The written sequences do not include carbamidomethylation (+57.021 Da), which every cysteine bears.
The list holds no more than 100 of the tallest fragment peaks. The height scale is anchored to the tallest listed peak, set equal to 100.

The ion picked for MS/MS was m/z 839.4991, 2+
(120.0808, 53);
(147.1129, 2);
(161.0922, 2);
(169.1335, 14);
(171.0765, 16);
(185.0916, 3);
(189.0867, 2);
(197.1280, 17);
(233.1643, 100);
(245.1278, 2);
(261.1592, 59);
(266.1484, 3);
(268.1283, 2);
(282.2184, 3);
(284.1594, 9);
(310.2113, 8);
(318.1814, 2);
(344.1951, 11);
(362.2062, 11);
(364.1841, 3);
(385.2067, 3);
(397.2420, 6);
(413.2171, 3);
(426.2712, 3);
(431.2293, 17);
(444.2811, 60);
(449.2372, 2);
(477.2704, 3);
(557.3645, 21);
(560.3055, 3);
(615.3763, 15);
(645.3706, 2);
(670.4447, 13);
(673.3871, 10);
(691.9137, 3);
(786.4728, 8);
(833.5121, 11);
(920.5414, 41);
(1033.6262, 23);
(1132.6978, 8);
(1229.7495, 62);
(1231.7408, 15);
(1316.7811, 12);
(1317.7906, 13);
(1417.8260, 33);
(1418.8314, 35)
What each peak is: y1 = 147.1129, y4 = 444.2811, y5 = 557.3645, y6 = 670.4447, y7 = 833.5121, y8 = 920.5414, y9 = 1033.6262, y10 = 1132.6978, y11 = 1229.7495, y11^2 = 615.3763, y12 = 1316.7811, y13 = 1417.8260, b2 = 261.1592, b3 = 362.2062, b4 = 449.2372, y4-H2O = 426.2712, b3-H2O = 344.1951, b4-H2O = 431.2293, a2 = 233.1643, internal TS-CO = 161.0922, internal PV-CO = 169.1335, internal TS-H2O = 171.0765, internal SP = 185.0916, internal TS = 189.0867, internal PV = 197.1280, internal SPV-H2O = 266.1484, internal SPV = 284.1594, internal PVI = 310.2113, internal ISY = 364.1841, internal TSPV = 385.2067, internal SPVI = 397.2420, internal ISYI = 477.2704, internal PVISY = 560.3055, internal PVISYI = 673.3871, imm. F = 120.0808, y12 iso1 = 1317.7906, y13 iso1 = 1418.8314
Best candidate: FITSPVISYILPSLK, firm
PTMs: none | Precursor mass error: +5.0 ppm | Matched intensity: 95% | Bond coverage: 11 of 14 | Organism: Nezara viridula | Neutral mass: 1676.984 Da | Residues whose order the peaks leave open: F1-I2, P12-L14

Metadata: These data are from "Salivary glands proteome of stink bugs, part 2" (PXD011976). Source organism: Nezara viridula. Conditions of this sample: material: salivary glands; sex and stage: mature female; extract: soluble protein extract, trypsin digest. Protein cleavage by trypsin. Acquired on Q Exactive Plus.